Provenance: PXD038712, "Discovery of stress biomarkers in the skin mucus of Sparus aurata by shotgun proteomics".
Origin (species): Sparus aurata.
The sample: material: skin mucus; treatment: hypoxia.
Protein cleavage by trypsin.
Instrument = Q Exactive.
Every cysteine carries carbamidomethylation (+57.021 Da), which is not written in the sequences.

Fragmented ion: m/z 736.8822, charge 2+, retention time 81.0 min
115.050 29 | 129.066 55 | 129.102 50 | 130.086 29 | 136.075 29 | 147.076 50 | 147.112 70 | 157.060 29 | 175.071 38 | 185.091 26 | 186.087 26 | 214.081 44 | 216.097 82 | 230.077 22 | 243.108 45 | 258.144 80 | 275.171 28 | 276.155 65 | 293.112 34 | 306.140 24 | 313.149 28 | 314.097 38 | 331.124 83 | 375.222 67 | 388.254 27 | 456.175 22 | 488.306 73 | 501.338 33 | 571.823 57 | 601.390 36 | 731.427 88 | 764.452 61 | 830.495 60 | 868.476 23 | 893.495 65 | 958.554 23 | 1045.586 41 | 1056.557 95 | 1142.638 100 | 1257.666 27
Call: TNDPSQVTELLQK (confidence 0.99)
Calculated mass: 1471.7518 Da
Explained intensity: 52%
Bond coverage: 10 of 12
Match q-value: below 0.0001
Marked peaks:
mz,ion
129.102,y1-H2O
130.086,y1-NH3
147.112,y1
185.091,int PS
216.097,b2
230.077,int ND
258.144,y2-NH3
275.171,y2
313.149,int PSQ
314.097,b3-NH3
331.124,b3
388.254,y3
501.338,y4
571.823,y10++
731.427,y6
830.495,y7
958.554,y8
1045.586,y9
1142.638,y10
1257.666,y11